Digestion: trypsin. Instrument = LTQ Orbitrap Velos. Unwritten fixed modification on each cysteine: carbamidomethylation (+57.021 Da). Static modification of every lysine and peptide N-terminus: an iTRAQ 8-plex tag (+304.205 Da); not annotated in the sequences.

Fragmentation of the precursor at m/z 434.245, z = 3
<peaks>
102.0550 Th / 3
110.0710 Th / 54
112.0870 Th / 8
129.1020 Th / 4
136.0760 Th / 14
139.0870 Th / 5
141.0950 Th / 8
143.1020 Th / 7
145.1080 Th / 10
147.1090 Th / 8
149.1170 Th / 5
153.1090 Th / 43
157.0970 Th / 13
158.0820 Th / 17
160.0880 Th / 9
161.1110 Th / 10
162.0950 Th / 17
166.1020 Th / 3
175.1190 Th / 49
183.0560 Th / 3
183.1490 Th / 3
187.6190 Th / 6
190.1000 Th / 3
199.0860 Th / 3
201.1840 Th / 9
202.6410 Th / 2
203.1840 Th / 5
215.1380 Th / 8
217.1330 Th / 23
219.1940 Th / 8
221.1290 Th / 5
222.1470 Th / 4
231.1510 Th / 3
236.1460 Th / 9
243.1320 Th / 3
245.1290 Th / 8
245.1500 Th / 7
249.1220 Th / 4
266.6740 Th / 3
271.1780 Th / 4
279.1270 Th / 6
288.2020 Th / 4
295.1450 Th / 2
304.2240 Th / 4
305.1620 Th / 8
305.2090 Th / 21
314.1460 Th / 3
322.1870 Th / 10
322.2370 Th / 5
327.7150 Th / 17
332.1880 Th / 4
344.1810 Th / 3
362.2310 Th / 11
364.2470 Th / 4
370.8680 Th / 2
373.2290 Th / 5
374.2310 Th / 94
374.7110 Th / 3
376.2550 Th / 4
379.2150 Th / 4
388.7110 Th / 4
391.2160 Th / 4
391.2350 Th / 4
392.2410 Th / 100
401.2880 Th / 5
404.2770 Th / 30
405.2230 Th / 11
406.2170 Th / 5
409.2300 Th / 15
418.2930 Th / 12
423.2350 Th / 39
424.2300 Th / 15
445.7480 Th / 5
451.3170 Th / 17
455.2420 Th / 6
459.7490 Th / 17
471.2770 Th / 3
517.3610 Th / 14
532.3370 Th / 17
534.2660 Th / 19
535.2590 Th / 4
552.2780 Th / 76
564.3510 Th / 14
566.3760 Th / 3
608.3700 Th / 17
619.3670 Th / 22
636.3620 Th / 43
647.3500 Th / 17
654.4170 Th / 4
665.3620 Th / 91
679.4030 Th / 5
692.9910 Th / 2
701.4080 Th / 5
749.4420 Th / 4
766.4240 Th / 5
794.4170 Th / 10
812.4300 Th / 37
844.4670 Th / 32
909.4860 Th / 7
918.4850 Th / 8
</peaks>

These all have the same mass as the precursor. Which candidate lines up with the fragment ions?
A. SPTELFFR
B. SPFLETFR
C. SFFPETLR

B (SPFLETFR). Matches among the b and y ions: 6 for A, 10 for B and 5 for C.

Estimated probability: 0.99
Peaks accounted for: 392.2410 b1, 665.3620 y5, 552.2780 y4, 175.1190 y1, 636.3620 b3, 423.2350 y3, 812.4300 y6, 217.1330 int PF-CO, 534.2660 y4-H2O, 608.3700 a3, 647.3500 y5-H2O, 405.2230 y3-H2O, 322.1870 y2, 794.4170 y6-H2O, 112.0870 imm(R-NH3), 245.1290 int PF, 305.1620 y2-NH3, 215.1380 int LE-CO, 909.4860 y7, 455.2420 y7²⁺, 221.1290 int TF-CO, 364.2470 a1, 249.1220 int TF, 243.1320 int LE, 102.0550 imm(E), 344.1810 int LET